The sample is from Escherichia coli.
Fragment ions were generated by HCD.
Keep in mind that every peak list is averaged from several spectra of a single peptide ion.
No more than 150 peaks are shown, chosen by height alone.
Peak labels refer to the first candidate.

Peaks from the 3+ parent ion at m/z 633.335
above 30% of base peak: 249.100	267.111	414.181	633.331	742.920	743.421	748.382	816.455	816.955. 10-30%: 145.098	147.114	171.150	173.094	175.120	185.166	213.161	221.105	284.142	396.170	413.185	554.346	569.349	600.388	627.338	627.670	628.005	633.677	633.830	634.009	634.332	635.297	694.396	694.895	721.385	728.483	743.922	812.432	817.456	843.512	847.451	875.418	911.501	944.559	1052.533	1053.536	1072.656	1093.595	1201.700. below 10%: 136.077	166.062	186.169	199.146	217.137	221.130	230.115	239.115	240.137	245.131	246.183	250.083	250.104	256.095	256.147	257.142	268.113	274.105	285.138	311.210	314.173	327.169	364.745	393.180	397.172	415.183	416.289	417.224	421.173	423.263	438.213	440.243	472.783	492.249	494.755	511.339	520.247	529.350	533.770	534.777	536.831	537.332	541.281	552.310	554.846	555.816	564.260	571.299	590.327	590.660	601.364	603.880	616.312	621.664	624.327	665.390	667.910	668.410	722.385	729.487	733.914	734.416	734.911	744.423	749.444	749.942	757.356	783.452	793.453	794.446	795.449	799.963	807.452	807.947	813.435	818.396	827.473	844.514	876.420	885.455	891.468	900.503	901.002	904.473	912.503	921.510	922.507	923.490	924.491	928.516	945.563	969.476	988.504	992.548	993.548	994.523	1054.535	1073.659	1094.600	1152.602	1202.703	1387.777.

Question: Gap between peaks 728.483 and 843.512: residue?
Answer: Here the gap is 115.029, a match for aspartate (D) with its residue mass of 115.027.

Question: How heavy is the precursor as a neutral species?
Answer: 1896.983 Da, from (m/z − 1.00728) × 3.

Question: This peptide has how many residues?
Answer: Peptide length = 15 residues.

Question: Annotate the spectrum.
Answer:
ion	m/z
y1	175.120
internal-FP-CO	217.137
a2	239.115
internal-FP	245.131
b2-H2O	249.100
b2-H2O 13C	250.104
internal-PW-CO	256.147
internal-HF-CO	257.142
b2	267.111
b2 13C	268.113
internal-PW	284.142
internal-HF	285.138
y6++	364.745
b3-H2O	396.170
b3-H2O 13C	397.172
internal-PWE	413.185
b3	414.181
b3 13C	415.183
y8++	472.783
y4-H2O	511.339
y4	529.350
y9++	536.831
y9++ 13C	537.332
internal-PWEK	541.281
y14+++	590.327
y14+++ 13C	590.660
y5	600.388
parent-H2O+++	627.338
parent-H2O+++ 13C	627.670
parent-H2O+++ 13C2	628.005
y11++	694.396
y11++ 13C	694.895
y6	728.483
y6 13C	729.487
y12-H2O++	733.914
y12-H2O++ 13C	734.416
y12-H2O++ 13C2	734.911
y12++	742.920
y12++ 13C	743.421
y12++ 13C2	743.922
y12++ 13C3	744.423
internal-PWEKTD	757.356
y13-H2O++	807.452
y13-H2O++ 13C	807.947
y13++	816.455
y13++ 13C	816.955
y13++ 13C2	817.456
y7	843.512
y7 13C	844.514
y8	944.559
y8 13C	945.563
y9	1072.656
y9 13C	1073.659
y10	1201.700
y10 13C	1202.703
y11	1387.777

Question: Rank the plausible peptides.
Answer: EHFPWEKTDKAQLLR (99%)